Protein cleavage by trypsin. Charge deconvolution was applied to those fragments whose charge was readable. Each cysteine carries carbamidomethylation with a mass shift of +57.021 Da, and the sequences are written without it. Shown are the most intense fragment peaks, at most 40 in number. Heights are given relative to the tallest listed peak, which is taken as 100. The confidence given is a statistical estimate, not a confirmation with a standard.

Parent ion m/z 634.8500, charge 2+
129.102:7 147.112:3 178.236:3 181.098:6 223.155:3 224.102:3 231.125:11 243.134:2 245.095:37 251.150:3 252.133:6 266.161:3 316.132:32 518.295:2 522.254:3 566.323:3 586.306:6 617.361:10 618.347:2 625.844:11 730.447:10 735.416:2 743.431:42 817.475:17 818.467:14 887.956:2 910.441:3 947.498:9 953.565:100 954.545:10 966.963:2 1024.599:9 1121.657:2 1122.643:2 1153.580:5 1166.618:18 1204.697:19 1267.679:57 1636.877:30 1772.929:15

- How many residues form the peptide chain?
  The peptide is 12 residues long.

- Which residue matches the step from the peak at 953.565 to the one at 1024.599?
  Between the peaks lies a gap of 71.034, matching alanine (A), for which the residue mass is 71.037.

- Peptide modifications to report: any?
  Reportable modification: yes; oxidation on M1.

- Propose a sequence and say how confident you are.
  M[+15.9949]PAPIPTGEVIK (0.99)

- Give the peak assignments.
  [(147.112, "y1"), (743.431, "y7"), (953.565, "y9"), (1024.599, "y10"), (1121.657, "y11"), (245.095, "b2"), (316.132, "b3"), (910.441, "b9"), (129.102, "y1-H2O"), (181.098, "b2-CH4SO"), (252.133, "b3-CH4SO"), (625.844, "prec-H2O 2+")]

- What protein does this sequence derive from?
  non-specific serine/threonine protein kinase (LOC118271889, A0A9R0ET48, Spodoptera frugiperda), residues 19 to 30; number of other genes with the same peptide: 2.

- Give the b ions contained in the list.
  b2, b3 and b9.

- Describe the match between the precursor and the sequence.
  Taking 634.8496 as the calculated m/z, the error equals +0.7 ppm.